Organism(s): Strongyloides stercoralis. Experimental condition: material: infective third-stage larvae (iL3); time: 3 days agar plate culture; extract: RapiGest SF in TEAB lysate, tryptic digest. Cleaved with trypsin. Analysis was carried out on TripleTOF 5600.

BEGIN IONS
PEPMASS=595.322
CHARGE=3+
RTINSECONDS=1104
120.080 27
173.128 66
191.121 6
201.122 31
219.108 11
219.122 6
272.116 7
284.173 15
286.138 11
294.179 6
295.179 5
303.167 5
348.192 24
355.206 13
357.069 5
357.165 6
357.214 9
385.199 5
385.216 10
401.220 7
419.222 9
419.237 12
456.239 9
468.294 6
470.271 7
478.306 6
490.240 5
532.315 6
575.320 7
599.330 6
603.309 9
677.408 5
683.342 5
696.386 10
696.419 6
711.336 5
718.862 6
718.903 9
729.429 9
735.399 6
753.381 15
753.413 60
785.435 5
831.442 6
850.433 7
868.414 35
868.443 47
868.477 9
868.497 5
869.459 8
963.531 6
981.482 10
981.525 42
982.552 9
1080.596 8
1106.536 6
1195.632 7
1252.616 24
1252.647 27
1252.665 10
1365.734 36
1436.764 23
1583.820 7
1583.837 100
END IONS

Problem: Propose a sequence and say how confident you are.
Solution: SIFAIGDVIDGPMLAHK (prob. 99%)

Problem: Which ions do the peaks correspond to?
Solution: {"173.128": "a2", "753.413": "y7", "868.443": "y8", "981.525": "y9", "1365.734": "y13", "201.122": "b2", "1252.647": "y12", "120.080": "Imm-F", "348.192": "b3", "1436.764": "y14", "284.173": "y2", "355.206": "y3", "696.386": "y6", "419.222": "b4", "1080.596": "y10", "1195.632": "y11", "1583.820": "y15", "850.433": "y8-H2O", "401.220": "b4-H2O", "599.330": "y5", "468.294": "y4", "532.315": "b5"}

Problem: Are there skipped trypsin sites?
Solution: None were missed.

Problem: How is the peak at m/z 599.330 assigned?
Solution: mz=599.330; ion=y5; description=the last 5 residues (MLAHK), charge 1+